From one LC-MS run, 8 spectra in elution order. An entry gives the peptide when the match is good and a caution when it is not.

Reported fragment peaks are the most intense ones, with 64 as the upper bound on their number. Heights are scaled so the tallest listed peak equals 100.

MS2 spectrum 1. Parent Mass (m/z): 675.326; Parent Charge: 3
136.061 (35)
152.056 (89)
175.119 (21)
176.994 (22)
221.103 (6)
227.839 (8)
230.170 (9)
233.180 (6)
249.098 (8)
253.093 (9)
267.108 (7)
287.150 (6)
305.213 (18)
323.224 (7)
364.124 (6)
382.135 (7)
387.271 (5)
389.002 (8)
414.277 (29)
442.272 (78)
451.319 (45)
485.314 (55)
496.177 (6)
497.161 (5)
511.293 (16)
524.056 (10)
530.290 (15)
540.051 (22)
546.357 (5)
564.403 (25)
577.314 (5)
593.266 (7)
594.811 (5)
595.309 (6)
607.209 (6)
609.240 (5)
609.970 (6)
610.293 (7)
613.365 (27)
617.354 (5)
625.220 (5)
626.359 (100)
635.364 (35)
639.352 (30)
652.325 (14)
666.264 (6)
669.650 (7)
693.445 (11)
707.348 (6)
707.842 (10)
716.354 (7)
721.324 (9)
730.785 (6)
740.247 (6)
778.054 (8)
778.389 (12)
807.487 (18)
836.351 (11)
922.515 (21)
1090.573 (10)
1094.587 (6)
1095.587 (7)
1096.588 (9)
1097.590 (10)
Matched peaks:
whole tag 305.213
int(DEH-H2O) 364.124
int(DEH) 382.135
a1+ 414.277
b1+ 442.272
y1+ 451.319
int(EHDN) 496.177
int(DEHD) 497.161
y6++ 530.290
y2+ 564.403
b2+ 593.266
y7++ 594.811
y7++ M+1 595.309
b7++ 609.240
y8++ 652.325
b8++ 666.264
precursor-NH3+++ 669.650
y3+ 693.445
y9-H2O++ 707.348
y9-NH3++ 707.842
y9++ 716.354
b3+ 721.324
b9++ 730.785
y4+ 807.487
b4+ 836.351
y5+ 922.515
Putative IDs:
- (tmtpro)-HC(triox)QDEHDNEIK(tmtpro)	strong, 90%
Elemental formula: C70[13C]14H132N20[15N]4O31S
Backbone bonds with an ion: 10 of 10
Residues the ladder does not order: none

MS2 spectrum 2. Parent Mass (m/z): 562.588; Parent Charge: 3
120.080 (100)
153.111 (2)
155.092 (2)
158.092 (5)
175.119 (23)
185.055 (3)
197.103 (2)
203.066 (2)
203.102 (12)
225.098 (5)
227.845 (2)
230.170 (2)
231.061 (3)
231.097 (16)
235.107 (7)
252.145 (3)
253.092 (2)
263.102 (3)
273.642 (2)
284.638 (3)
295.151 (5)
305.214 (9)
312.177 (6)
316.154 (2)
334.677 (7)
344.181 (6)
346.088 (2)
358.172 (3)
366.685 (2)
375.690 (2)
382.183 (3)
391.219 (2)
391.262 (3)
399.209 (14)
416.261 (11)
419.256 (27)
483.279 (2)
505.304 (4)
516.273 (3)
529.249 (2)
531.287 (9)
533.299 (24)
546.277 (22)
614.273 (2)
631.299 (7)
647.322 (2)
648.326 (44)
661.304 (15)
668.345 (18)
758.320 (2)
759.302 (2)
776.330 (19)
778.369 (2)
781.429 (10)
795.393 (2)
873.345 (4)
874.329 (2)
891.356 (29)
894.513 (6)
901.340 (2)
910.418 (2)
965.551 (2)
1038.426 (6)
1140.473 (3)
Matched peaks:
Imm-F 120.080
y1-NH3+ 158.092
y1+ 175.119
int(SH-CO) 197.103
int(DD-CO) 203.066
int(SH) 225.098
int(DD) 231.061
int(FS) 235.107
int(DF) 263.102
y4++ 273.642
y2-NH3+ 295.151
whole tag 305.214
y2+ 312.177
int(DDD) 346.088
y3-NH3+ 382.183
a1+ 391.262
y3+ 399.209
b1+ 419.256
a2+ 505.304
b2-NH3+ 516.273
y4-NH3+ 529.249
b2+ 533.299
y4+ 546.277
b3-NH3+ 631.299
b3+ 648.326
y5+ 661.304
y6-H2O+ 758.320
y6-NH3+ 759.302
y6+ 776.330
b4-NH3+ 778.369
b4+ 795.393
y7-H2O+ 873.345
y7-NH3+ 874.329
y7+ 891.356
b5+ 910.418
y8+ 1038.426
b7+ 1140.473
Putative IDs:
- (tmtpro)-NNDFDDDFSHR	very strong, 99%
Elemental formula: C65[13C]7H101N19[15N]2O26
Backbone bonds with an ion: 10 of 10
Termini: one end was not made by the enzyme
Residues the ladder does not order: none

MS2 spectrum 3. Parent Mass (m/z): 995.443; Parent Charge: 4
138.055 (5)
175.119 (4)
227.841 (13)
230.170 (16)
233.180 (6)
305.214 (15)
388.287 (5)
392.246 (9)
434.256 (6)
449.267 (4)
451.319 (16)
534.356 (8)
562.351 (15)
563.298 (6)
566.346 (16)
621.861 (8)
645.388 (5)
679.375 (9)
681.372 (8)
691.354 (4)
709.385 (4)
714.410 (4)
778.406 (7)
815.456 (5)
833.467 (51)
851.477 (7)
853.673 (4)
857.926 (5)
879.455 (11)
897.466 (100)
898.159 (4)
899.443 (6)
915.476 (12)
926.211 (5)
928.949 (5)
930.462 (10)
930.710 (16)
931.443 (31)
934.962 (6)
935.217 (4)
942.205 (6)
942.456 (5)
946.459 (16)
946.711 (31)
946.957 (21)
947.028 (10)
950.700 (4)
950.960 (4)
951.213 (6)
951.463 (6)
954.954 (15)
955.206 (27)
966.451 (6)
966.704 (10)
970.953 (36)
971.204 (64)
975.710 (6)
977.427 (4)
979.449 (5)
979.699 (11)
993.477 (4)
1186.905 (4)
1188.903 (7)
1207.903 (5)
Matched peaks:
whole tag 305.214
b1+ 434.256
y1+ 451.319
b2+ 563.298
y2+ 566.346
y5++ 621.861
y6++ 679.375
y3+ 681.372
b3+ 691.354
b9++ 857.926
b10-H3PO4++ 899.443
y11-H3PO4++ 928.949
precursor-H3PO4++++ 970.953
precursor-H3PO4++++ M+1 971.204
precursor-CH4SO++++ 979.449
precursor-CH4SO++++ M+1 979.699
y12-H3PO4++ 993.477
Putative IDs:
- (tmtpro)-EEQM(ox)K(tmtpro)EGEET(ph)EGS(ph)EEDDK(tmtpro)EN(deam)DK(tmtpro)	moderate, 70%

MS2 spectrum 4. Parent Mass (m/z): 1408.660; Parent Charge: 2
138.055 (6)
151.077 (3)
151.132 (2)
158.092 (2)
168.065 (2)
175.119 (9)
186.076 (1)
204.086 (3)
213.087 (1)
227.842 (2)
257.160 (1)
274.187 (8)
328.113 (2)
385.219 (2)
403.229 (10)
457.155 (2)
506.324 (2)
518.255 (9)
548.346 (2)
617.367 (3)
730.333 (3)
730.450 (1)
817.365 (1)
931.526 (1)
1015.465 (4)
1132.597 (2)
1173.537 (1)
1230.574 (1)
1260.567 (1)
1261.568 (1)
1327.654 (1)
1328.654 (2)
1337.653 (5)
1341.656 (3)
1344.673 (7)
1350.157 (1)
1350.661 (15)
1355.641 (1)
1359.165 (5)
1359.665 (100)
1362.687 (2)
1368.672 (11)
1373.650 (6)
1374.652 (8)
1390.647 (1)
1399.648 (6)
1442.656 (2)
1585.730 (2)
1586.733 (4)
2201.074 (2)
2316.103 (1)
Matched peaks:
y1-NH3+ 158.092
y1+ 175.119
y2-NH3+ 257.160
y2+ 274.187
int(PDD) 328.113
y3-H2O+ 385.219
y3+ 403.229
int(PDDE) 457.155
y4+ 518.255
b2+ 548.346
b3-H3PO4+ 617.367
y6+ 730.333
b4-H3PO4+ 730.450
y7+ 817.365
b6-H3PO4+ 931.526
y9+ 1015.465
b8-H3PO4+ 1132.597
y11+ 1173.537
b8+ 1230.574
y12+ 1260.567
y12+ M+1 1261.568
b10-H3PO4+ 1344.673
y13-H2O+ 1355.641
precursor-H3PO4++ 1359.165
precursor-H3PO4++ M+1 1359.665
y13+ 1373.650
y13+ M+1 1374.652
precursor-NH3++ 1399.648
b10+ 1442.656
y15+ 1585.730
y15+ M+1 1586.733
Putative IDs:
- (tmtpro)-SRS(ph)LSNSNPDISGTPTSPDDEVR selected as M+1	strong, 85%
- (tmtpro)-SRSLS(ph)NSNPDISGTPTSPDDEVR selected as M+1	very weak, 5%
Elemental formula: C105[13C]7H185N32[15N]2O48P
Backbone bonds with an ion: 12 of 22
Residues the ladder does not order: S1-R2, S3-N8, P9-D10, G13-T14, P15-T16, P18-D19

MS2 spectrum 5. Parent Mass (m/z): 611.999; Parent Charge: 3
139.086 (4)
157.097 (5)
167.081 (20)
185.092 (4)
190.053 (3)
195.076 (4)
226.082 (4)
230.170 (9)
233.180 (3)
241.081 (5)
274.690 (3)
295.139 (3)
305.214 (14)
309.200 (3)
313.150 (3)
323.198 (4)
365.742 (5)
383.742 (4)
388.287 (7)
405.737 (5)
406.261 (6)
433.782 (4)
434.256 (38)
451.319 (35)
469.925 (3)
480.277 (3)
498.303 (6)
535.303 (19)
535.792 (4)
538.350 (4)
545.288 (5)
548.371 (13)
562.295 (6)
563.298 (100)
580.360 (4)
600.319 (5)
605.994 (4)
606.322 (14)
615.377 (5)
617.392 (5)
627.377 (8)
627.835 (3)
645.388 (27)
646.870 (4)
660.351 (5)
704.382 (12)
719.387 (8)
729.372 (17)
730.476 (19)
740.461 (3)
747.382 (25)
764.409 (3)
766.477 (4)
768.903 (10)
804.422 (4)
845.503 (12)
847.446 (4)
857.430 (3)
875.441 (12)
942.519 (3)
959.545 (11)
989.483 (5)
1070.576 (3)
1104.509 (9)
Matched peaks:
int(S(-h2o)P-CO) 139.086
int(PS-CO) 157.097
int(S(-h2o)P) 167.081
int(PS) 185.092
y2++ 274.690
int(PSQ-H2O) 295.139
whole tag 305.214
y3++ 309.200
int(PSQ) 313.150
y4++ 365.742
a1+ 406.261
b1+ 434.256
y1+ 451.319
y6++ 480.277
a2+ 535.303
y7-NH3++ 535.792
b2-H2O+ 545.288
y2+ 548.371
b2+ 563.298
precursor-H2O+++ 605.994
precursor-NH3+++ 606.322
y3+ 617.392
y9-NH3++ 627.835
b3+ 660.351
a4+ 719.387
b4-H2O+ 729.372
y4+ 730.476
b4+ 747.382
y5+ 845.503
a5+ 847.446
b5-H2O+ 857.430
b5+ 875.441
y6-NH3+ 942.519
y6+ 959.545
b6+ 989.483
y7-NH3+ 1070.576
b7+ 1104.509
Putative IDs:
- (tmtpro)-EEPSQNDIS(-h2o)PK(tmtpro)	strong, 90%
Elemental formula: C67[13C]14H130N16[15N]4O27
Backbone bonds with an ion: 10 of 10
Residues the ladder does not order: none

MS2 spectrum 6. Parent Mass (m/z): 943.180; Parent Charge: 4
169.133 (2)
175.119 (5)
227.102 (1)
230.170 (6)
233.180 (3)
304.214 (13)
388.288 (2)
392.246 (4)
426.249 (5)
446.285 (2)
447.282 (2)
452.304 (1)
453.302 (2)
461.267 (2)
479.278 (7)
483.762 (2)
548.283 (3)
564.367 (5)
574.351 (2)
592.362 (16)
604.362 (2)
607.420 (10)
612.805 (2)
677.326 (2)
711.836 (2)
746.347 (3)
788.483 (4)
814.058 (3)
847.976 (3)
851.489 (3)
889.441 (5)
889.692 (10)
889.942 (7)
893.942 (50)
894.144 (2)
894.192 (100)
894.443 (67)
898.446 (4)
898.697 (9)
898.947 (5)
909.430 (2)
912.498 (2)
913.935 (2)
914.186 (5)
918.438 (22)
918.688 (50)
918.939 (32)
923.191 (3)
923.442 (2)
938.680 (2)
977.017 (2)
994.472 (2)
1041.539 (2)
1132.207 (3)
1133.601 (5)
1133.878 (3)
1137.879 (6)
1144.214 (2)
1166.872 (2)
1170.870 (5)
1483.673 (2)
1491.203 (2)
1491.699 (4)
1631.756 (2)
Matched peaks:
y1+ 175.119
y2++ 304.214
b1+ 392.246
y4++ 426.249
b2-H2O+ 461.267
b2+ 479.278
y5++ 483.762
y6++ 548.283
a3+ 564.367
b3-H2O+ 574.351
b3+ 592.362
y2+ 607.420
y7++ 612.805
y8++ 677.326
y9-H3PO4++ 711.836
b5+ 788.483
b10++ 847.976
y4+ 851.489
b11++ 912.498
precursor-H3PO4++++ 918.438
precursor-H3PO4++++ M+1 918.688
precursor-H3PO4++++ M+2 918.939
precursor-NH3++++ 938.680
b12++ 977.017
b13++ 1041.539
b8+ 1133.601
Putative IDs:
- (tmtpro)-SSLPVTEDEK(tmtpro)EEES(ph)S(ph)EEEDEDK(tmtpro)R selected as M+1	very strong, 99%
Elemental formula: C131[13C]21H247N31[15N]6O68P2
Backbone bonds with an ion: 16 of 22
Residues the ladder does not order: P4-V5, T6-D8, E9-K10, E20-D21

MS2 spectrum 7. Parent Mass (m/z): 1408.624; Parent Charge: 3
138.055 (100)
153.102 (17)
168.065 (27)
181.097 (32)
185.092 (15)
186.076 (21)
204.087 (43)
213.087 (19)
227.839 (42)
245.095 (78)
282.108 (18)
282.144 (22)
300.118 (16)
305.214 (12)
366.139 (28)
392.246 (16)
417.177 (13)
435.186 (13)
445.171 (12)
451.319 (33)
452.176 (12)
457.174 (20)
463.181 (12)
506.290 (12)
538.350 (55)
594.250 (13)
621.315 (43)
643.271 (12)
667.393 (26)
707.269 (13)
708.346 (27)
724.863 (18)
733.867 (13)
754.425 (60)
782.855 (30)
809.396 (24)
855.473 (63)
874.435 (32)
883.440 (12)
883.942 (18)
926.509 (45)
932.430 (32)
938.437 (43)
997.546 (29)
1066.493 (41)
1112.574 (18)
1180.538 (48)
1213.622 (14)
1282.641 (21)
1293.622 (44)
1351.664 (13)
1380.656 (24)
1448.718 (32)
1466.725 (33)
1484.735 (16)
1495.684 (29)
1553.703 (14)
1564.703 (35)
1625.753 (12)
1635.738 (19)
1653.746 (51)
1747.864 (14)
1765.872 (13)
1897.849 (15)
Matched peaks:
int(PS) 185.092
int(PD) 213.087
int(PM(ox)) 245.095
int(PDS-H2O) 282.108
int(PDS) 300.118
whole tag 305.214
b1+ 392.246
y1+ 451.319
int(PM(ox)PD) 457.174
int(PDSY) 463.181
b2+ 506.290
y2+ 538.350
b3+ 621.315
y3+ 667.393
int(PM(ox)PDSY) 707.269
b4+ 708.346
y12-H3PO4++ 733.867
y4+ 754.425
y12++ 782.855
b5+ 809.396
y5+ 855.473
y15-H3PO4++ 883.440
y15-H3PO4++ M+1 883.942
y6+ 926.509
y15++ 932.430
b6+ 938.437
y7+ 997.546
b7+ 1066.493
y8+ 1112.574
b8+ 1180.538
y9+ 1213.622
y10-H3PO4+ 1282.641
b9+ 1293.622
b10+ 1380.656
y12-H3PO4+ 1466.725
b11+ 1495.684
y12+ 1564.703
a13+ 1625.753
b13-H2O+ 1635.738
b13+ 1653.746
y15-H3PO4+ 1765.872
b15+ 1897.849
Putative IDs:
- (tmtpro)-SNDSTEQNLSDGTPM(ox)PDSYPTTPSS(ph)TDAATSESK(tmtpro) selected as M+1	moderate, 80%
- (tmtpro)-SNDSTEQNLSDGTPM(ox)PDSYPTTPS(ph)STDAATSESK(tmtpro) selected as M+1	very weak, 15%

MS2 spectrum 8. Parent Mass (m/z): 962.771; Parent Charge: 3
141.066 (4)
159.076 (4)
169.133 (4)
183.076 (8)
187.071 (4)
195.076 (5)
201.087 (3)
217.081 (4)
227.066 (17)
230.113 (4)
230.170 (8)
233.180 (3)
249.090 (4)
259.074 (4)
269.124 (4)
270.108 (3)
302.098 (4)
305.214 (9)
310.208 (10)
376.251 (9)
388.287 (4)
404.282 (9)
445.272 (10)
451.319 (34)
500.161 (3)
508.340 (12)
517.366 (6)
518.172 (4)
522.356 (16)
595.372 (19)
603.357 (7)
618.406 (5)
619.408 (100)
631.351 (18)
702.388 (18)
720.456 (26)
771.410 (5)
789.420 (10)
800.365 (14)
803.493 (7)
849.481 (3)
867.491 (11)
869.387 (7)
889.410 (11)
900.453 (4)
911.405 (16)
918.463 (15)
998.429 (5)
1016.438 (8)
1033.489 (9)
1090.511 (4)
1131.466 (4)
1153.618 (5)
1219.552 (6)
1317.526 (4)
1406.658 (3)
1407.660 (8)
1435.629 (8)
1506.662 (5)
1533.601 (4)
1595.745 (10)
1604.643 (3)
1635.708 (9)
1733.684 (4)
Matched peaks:
int(AS-H2O) 141.066
int(AS) 159.076
int(AE-H2O) 183.076
int(GE) 187.071
int(AE) 201.087
int(SE) 217.081
int(TQ) 230.113
int(M(ox)T) 249.090
int(EN(deam)G) 302.098
whole tag 305.214
y3++ 310.208
b1+ 376.251
b2-H3PO4+ 445.272
y1+ 451.319
y2+ 522.356
y3+ 619.408
b3-H3PO4+ 631.351
b4-H3PO4+ 702.388
y4+ 720.456
b5-H3PO4+ 789.420
b4+ 800.365
y5-CH4SO+ 803.493
y5-H2O+ 849.481
y5+ 867.491
b5-H2O+ 869.387
b6-H3PO4+ 918.463
b6-H2O+ 998.429
b6+ 1016.438
b7-H3PO4+ 1033.489
b8-H3PO4+ 1090.511
b7+ 1131.466
y8+ 1153.618
b9-H3PO4+ 1219.552
b9+ 1317.526
b11-H3PO4+ 1435.629
b12-H3PO4+ 1506.662
b11+ 1533.601
b12+ 1604.643
b13-H3PO4+ 1635.708
b13+ 1733.684
Putative IDs:
- (tmtpro)-AS(ph)WASEN(deam)GETDAEGTQM(ox)TPAK(tmtpro)	strong, 90%
Elemental formula: C105[13C]14H187N26[15N]4O48PS
Backbone bonds with an ion: 13 of 20
Residues the ladder does not order: S2-A4, S5-E6, G8-E9, T10-D11, G14-Q16

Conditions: Organism(s): Homo sapiens. The study identifies TBK1 phosphorylation targets linked to ALS/FTD by comparing isogenic induced pluripotent stem cell lines with different TBK1 genotypes, both as proliferating stem cells and as induced excitatory neurons. Samples were multiplexed with TMTpro 18-plex labels and analysed by phosphoproteomics normalised to protein abundance. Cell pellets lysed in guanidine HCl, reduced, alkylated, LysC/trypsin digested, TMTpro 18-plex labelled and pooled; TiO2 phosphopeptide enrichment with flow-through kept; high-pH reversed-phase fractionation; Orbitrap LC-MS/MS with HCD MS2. Sample conditions: method: TMTpro 18-plex, Orbitrap HCD MS2. Digestion protease: trypsin. Frag. method: HCD.